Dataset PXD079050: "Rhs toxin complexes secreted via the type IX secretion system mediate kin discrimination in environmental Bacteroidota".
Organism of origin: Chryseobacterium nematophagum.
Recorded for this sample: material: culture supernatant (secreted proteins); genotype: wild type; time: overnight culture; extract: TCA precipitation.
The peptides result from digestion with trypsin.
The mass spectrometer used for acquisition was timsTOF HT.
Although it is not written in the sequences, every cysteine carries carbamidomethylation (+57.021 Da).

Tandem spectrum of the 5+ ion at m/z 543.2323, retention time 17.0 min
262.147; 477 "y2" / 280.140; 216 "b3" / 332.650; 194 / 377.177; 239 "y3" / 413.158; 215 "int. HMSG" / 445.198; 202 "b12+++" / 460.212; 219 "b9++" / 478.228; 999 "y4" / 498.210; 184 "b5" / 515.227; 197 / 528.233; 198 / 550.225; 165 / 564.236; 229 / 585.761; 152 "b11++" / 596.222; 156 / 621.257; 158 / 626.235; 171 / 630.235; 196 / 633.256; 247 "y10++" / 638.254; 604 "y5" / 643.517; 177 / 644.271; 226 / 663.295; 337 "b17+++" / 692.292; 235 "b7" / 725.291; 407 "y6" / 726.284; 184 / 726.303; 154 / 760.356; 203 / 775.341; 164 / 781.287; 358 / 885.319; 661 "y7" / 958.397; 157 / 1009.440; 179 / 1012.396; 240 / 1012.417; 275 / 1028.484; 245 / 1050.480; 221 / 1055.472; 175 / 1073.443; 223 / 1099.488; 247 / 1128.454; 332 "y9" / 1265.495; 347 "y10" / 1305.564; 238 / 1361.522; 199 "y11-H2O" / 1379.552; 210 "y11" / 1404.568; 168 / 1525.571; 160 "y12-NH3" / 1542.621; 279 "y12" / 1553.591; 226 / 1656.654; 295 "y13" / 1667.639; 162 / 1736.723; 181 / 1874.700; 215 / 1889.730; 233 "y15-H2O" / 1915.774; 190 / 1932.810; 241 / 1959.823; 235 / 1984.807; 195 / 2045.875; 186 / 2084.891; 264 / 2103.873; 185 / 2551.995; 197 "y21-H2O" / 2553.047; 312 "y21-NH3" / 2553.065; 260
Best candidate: AAHMSGHLNHNYNHDKCSCTDSR
Estimated confidence: 99%
Calculated mass: 2711.1136 Da
Backbone bonds with an ion: 15 of 22
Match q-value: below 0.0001
Precursor neutral mass: 2711.125 Da
Order taken from the database: A1-H3, M4-S5, G6-H7, L8-N9, D15-K16, S22-R23